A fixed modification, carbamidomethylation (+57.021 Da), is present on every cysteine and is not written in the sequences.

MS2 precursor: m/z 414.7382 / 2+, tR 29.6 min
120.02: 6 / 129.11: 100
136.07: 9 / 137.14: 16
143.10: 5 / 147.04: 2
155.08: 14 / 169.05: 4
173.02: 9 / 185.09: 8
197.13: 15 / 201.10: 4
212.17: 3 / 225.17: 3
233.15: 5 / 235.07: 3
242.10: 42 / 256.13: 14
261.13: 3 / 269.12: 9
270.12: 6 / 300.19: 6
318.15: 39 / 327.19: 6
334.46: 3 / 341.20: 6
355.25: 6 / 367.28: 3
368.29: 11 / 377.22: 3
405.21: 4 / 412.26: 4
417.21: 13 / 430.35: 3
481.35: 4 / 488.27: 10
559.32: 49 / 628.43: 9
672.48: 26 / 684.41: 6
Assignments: y1 (155.08), y2 (212.17), y3 (269.12), y4 (368.29), y4(2+) (185.09), y5 (481.35), y6 (628.43), b2 (201.10), y1-H2O (137.14), a2 (173.02), imm(F) (120.02)
Peptide: AEFIVGGK(+8)
Confidence: 0.85
Runners-up: none
PTMs: a heavy SILAC label on K8
Monoisotopic mass: 827.4633 Da
Mass error: -1.7 ppm
Bond coverage: 6 of 7
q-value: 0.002
Protein: Casein kinase I isoform alpha (CSNK1A1, P48729)
Protein positions: 9-16
Precursor neutral mass: 827.462 Da

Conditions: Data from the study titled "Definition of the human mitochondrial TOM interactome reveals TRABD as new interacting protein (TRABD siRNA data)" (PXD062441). Biological source: Homo sapiens. Conditions of this sample: strain: HEK293 Flp-In T-REx; material: whole cell lysate; medium: SILAC DMEM high glucose with 10% dialyzed FBS; time: 72 h after siRNA transfection; silac mix: TRABD siRNA versus non-targeting siRNA. The digesting enzyme was trypsin. Recorded with HCD fragmentation (instrument: Orbitrap Ascend). Fragments were measured at unit resolution, so match them within 0.5 m/z.